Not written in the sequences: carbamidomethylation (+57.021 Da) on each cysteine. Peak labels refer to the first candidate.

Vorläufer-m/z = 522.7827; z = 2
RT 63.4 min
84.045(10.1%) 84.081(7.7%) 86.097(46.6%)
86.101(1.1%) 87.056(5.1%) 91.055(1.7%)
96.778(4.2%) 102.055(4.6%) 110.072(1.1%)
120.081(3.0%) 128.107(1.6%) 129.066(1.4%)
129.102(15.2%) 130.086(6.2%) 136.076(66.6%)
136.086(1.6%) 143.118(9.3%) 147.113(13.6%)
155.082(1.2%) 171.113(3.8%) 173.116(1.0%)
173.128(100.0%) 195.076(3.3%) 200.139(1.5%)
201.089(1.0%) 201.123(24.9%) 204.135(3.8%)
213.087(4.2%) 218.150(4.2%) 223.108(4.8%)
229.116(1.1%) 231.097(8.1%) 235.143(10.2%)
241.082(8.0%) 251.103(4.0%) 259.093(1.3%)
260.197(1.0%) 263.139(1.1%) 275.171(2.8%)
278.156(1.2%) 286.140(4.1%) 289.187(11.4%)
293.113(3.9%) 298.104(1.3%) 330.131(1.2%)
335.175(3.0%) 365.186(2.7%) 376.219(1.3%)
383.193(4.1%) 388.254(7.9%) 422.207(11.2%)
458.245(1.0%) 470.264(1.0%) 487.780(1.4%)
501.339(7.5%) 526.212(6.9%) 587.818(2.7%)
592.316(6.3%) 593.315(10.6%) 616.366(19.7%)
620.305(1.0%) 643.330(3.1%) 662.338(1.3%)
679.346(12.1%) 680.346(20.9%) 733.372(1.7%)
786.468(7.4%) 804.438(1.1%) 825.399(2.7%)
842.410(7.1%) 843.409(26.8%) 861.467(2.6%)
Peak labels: y1 147.113 | y2 218.150 | y3 289.187 | y4 388.254 | y5 501.339 | y6 616.366 | y8 786.468 | b2 259.093 | y1-H2O 129.102 | y1-NH3 130.086 | y2-H2O 200.139 | y2-NH3 201.123 | b2-H2O 241.082 | b3-H2O 298.104 | b5-H2O 526.212 | a1 102.055 | a2 231.097 | internal GLD 286.140 | immonium E-H2O 84.045 | immonium K-NH3 84.081 | immonium L/I 86.097
Best match: EEGLDIVAAK (99%)
Mods: none | Theoretical neutral mass: 1043.5499 Da | Precursor mass error: +0.9 ppm | Species: Bacillus subtilis | Measured neutral mass: 1043.551 Da
Probable co-eluting peptide: VYEAEIKDELTAGK (3+), giving y2 204.135 | b2 263.139 | y3 275.171 | y4 376.219 | y7 733.372 | y8 861.467

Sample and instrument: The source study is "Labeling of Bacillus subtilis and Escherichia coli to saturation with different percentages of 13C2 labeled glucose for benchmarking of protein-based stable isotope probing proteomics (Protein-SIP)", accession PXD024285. Organisms in this study: Escherichia coli and Bacillus subtilis subsp. subtilis 6051-HGW. Experimental condition: strain: ATCC 6051; material: cells; medium: Bacillus minimal medium with glucose; treatment: glucose-2-13C labeling; dose: 0% 13C2 glucose (natural abundance). For digestion, trypsin was used. Fragmentation was carried out by HCD, with Q Exactive Plus as the instrument.